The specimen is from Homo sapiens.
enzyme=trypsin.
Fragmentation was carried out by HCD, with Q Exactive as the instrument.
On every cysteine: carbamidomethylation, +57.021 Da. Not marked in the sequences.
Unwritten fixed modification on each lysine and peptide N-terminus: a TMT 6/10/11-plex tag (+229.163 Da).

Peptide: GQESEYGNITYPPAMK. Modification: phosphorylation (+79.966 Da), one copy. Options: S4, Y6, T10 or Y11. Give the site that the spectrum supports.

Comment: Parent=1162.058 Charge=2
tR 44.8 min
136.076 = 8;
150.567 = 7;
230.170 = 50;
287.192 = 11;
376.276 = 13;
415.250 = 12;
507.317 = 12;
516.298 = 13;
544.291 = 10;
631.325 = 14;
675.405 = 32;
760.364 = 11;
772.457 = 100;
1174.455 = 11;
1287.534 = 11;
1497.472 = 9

A fit to b4+ at 631.325 and b5+ at 760.364 is obtained with Y6 and not with S4. b8+ at 1174.455 and b9+ at 1287.534 will fit Y6 but will not fit T10. The evidence from b8+ at 1174.455 and b9+ at 1287.534 fits Y6 and not Y11. Assigned site Y6: GQESEY(ph)GNITYPPAMK.

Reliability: 98%
What each peak is:
772.46,y5+
230.17,whole tag
675.41,y4+
631.33,b4+
376.28,y1+
516.30,a3+
507.32,y2+
415.25,b2+
1287.53,b9+
287.19,b1+
1174.46,b8+
760.36,b5+
544.29,b3+
136.08,immonium Y